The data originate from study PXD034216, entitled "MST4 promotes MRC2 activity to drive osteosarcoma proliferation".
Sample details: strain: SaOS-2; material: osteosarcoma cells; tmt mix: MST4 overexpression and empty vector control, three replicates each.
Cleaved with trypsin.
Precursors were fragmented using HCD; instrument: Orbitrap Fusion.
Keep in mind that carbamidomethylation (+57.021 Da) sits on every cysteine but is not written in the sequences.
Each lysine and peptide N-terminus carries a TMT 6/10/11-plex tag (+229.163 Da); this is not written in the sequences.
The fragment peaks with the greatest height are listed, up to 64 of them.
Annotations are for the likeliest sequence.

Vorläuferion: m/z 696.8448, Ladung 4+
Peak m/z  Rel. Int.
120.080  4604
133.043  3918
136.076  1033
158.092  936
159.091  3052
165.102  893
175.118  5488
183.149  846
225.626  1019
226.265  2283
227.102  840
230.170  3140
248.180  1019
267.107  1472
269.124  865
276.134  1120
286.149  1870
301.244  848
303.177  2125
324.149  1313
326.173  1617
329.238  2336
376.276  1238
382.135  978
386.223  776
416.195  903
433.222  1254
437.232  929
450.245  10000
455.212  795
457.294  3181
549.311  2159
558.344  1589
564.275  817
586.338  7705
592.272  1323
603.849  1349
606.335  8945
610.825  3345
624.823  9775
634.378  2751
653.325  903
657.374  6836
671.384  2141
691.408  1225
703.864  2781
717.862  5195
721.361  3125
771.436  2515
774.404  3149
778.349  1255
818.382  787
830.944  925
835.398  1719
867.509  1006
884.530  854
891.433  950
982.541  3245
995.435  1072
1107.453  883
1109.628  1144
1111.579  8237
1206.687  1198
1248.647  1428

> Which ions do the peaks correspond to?
120.080	Imm-F
133.043	Imm-C(cam)
158.092	y1-NH3
159.091	Imm-W
175.118	y1
225.626	y3++
230.170	whole tag
267.107	int(EH)
276.134	int(FQ)
286.149	y2-NH3
301.244	a1
303.177	y2
326.173	int(PID)
329.238	b1
382.135	int(DEH)
433.222	y3-NH3
450.245	y3
455.212	int(PIDE)
457.294	b2
549.311	y4
558.344	a3
586.338	b3
592.272	int(PIDEH)
606.335	y5
624.823	b9++
657.374	b4
717.862	b10++
721.361	y6
774.404	b11++
778.349	int(PIDEHW)
818.382	y7-NH3
830.944	b12++
835.398	y7
867.509	b6
982.541	b7
995.435	y8
1107.453	y9-NH3
1111.579	b8
1248.647	b9

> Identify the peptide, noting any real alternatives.
  VQEAPIDEHWIIECNDGVFQR [confident]

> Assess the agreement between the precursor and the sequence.
The deviation from the calculated m/z of 696.8458 is -1.4 ppm.